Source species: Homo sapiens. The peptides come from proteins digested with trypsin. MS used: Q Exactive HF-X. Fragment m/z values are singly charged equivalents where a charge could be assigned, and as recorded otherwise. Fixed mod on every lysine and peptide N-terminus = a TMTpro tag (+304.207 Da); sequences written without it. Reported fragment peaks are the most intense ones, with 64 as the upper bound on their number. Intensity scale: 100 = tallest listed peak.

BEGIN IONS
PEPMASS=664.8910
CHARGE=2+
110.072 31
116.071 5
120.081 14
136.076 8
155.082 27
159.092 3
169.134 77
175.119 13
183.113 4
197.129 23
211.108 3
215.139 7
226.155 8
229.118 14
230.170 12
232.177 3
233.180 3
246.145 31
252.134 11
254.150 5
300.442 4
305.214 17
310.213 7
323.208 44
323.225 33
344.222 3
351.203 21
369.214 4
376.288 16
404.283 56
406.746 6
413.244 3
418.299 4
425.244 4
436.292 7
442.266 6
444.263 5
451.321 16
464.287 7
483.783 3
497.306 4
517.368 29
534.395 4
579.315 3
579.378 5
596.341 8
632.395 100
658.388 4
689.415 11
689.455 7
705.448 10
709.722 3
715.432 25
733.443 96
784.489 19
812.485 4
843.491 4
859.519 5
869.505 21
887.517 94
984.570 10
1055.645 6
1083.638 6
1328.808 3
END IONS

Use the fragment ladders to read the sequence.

From precursor m/z 664.8910 and charge 2+, the neutral mass comes to 1327.767 Da.

y series read C-terminus first; origin at water plus a proton (19.018):
y2 246.145: +227.127 = a gap that fits A + R, or L/I + N, or Q + V (order open)
y4 442.266: +196.121 = a gap that fits P + V (order open)
y6 596.341: +154.075 = a gap that fits G + P (order open)
Last y -> MH+ (whole peptide): 732.43 = unidentified residues

Beginning at a proton (1.007), read the b ions from the N-terminus:
b1 404.283: +403.276 = V with the terminal +304.21
b2 517.368: +113.085 = L/I
b3 632.395: +115.027 = D
b4 733.443: +101.048 = T
b6 887.517: +154.074 = a gap that fits G + P (order open)
b7 984.570: +97.053 = P
b8 1083.638: +99.068 = V
Mass difference, last b ion to MH+ minus H2O: 227.13 = a gap that fits A + R, or L/I + N, or Q + V (order open)

Combined: VLDT<gap 154.074>PV<gap 227.127>. These steps give only the mass of each gap. Leu and Ile weigh the same, so both are written L.

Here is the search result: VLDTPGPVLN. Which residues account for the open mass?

154.074 Da is PG, whose residues add up to 154.074.
227.127 Da is LN, whose residues add up to 227.127.
Peptide mass: 1327.767 Da (calculated).

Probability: 0.99
Matched peaks: {"y2": 246.145, "y4": 442.266, "y6": 596.341, "b1": 404.283, "b2": 517.368, "b3": 632.395, "b4": 733.443, "b6": 887.517, "b7": 984.570, "b8": 1083.638, "y2-NH3": 229.118, "y4-NH3": 425.244, "y6-NH3": 579.315, "b4-H2O": 715.432, "b5-H2O": 812.485, "b6-H2O": 869.505, "a1": 376.288, "a4": 705.448, "a6": 859.519, "a8": 1055.645, "int. PG": 155.082, "int. PV-CO": 169.134, "int. PV": 197.129, "int. PGP": 252.134, "int. GPV": 254.150, "int. PVL": 310.213, "int. PGPV": 351.203, "int. PGPVL": 464.287, "whole tag": 305.214}